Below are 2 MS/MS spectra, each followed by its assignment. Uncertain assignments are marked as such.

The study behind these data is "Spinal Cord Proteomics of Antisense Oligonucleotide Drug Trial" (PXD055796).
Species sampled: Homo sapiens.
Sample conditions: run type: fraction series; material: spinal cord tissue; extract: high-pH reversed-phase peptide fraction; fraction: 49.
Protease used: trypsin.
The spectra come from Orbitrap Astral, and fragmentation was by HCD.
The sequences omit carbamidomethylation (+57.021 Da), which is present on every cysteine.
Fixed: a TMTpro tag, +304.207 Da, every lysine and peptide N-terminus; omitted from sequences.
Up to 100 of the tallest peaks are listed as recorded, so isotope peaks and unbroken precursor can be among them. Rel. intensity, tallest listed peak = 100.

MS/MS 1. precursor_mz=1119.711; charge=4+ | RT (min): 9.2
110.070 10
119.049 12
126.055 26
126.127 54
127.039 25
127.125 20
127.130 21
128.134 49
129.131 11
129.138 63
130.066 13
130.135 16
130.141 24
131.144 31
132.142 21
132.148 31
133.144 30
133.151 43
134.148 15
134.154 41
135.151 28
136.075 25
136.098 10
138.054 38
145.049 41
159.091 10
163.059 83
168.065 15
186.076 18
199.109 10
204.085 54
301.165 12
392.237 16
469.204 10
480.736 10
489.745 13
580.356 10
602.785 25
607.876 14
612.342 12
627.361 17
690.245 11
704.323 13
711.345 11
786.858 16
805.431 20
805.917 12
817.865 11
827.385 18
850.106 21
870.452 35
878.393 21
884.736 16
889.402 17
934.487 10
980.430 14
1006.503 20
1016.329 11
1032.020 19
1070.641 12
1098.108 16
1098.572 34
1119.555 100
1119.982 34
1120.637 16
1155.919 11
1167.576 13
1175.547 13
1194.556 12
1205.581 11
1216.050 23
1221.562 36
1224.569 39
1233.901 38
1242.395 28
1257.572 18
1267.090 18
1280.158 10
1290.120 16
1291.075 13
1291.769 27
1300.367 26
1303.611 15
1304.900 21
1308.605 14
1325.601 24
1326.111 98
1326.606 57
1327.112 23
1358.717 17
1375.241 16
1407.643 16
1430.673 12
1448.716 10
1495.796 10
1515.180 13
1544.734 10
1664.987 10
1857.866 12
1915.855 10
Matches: unidentified
Precursor neutral mass: 4474.815 Da

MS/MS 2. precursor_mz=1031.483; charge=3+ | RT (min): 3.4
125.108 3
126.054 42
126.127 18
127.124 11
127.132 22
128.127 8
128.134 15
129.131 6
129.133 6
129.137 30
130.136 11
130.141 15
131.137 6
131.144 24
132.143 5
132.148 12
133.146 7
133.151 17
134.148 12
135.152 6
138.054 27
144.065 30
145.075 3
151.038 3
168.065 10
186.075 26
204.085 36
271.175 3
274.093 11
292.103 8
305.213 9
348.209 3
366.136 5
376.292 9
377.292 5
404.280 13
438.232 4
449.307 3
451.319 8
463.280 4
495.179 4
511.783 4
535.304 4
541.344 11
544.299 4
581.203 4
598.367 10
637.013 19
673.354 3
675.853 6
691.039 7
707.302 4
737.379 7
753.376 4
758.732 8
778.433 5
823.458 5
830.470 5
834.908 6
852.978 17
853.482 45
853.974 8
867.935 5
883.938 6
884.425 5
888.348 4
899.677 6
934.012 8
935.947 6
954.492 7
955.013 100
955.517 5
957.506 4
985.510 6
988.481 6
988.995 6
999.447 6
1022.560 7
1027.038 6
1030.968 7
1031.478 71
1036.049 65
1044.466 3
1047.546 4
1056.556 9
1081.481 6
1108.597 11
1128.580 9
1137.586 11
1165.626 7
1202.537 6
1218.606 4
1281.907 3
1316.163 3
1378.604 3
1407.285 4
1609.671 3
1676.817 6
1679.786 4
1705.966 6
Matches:
  VHGPPTETLPTPR and O-linked sugar of composition HexNAc3Hex3NeuAc1 (+1386.492 Da), position not fixed by the fragments: strong, 90%
Precursor neutral mass: 3091.427 Da
Explained peaks: 126.127 -> tag reporter | 127.124 -> tag reporter | 127.132 -> tag reporter | 128.127 -> tag reporter | 128.134 -> tag reporter | 129.131 -> tag reporter | 129.133 -> tag reporter | 129.137 -> tag reporter | 130.136 -> tag reporter | 130.141 -> tag reporter | 131.137 -> tag reporter | 131.144 -> tag reporter | 132.143 -> tag reporter | 132.148 -> tag reporter | 133.146 -> tag reporter | 133.151 -> tag reporter | 134.148 -> tag reporter | 135.152 -> tag reporter | 138.054 -> HexNAc fragment | 144.065 -> HexNAc fragment | 168.065 -> HexNAc-2H2O | 186.075 -> HexNAc-H2O | 204.085 -> HexNAc | 271.175 -> b2(2+) | 274.093 -> NeuAc-H2O | 292.103 -> NeuAc | 305.213 -> intact tag | 348.209 -> b4(2+) | 366.136 -> HexHexNAc | 376.292 -> a1 | 377.292 -> a1 isotope | 404.280 -> b1 | 511.783 -> b7(2+) | 541.344 -> b2 | 598.367 -> b3 | 637.013 -> Y1(3+) | 853.482 -> Y0(2+) | 955.013 -> Y1(2+) | 955.517 -> Y1(2+) isotope | 1022.560 -> b7 | 1108.597 -> y10 | 1165.626 -> y11 | 1705.966 -> Y0